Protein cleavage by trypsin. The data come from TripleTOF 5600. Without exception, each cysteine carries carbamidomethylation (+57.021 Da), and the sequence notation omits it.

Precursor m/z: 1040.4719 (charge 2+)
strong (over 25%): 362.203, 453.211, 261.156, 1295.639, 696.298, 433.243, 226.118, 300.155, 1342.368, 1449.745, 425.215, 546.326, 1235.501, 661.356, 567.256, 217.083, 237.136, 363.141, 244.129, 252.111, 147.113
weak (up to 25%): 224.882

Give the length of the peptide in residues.
Residue count: 18.

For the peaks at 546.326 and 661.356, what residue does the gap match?
The gap equals 115.030 and corresponds to aspartate (D), which has a residue mass of 115.027.

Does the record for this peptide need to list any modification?
Yes, the peptide bears oxidation on M8.

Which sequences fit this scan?
SEVHNEDM(ox)YNAIDLATNK, probability 0.99

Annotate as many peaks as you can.
147.113 y1; 261.156 y2; 362.203 y3; 433.243 y4; 546.326 y5; 661.356 y6; 217.083 b2; 453.211 b4; 567.256 b5; 696.298 b6; 244.129 y2-NH3; 425.215 a4; 237.136 internal-VH; 252.111 internal-HN; 300.155 internal-AID